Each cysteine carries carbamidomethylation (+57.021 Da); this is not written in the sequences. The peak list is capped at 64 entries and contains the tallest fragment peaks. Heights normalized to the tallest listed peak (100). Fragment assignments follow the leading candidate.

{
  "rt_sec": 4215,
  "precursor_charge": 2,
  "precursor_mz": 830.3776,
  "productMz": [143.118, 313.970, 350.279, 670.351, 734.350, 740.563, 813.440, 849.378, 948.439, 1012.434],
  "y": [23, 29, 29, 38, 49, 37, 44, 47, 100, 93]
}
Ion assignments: 734.350 (y6); 849.378 (y7); 1012.434 (y8); 670.351 (y6-CH4SO); 948.439 (y8-CH4SO); 143.118 (a2)
Best hit: GLGCFLYDTPDM(+15.99)VR, 0.60
Precursor neutral mass: 1658.741 Da

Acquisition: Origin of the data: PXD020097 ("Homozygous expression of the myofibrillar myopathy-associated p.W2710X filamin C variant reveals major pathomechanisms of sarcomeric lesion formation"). Sample origin: Mus musculus. Experimental condition: material: soleus muscle fiber sarcoplasm, laser-microdissected; extract: tryptic digest. Digest: trypsin. The peptides were measured on Q Exactive.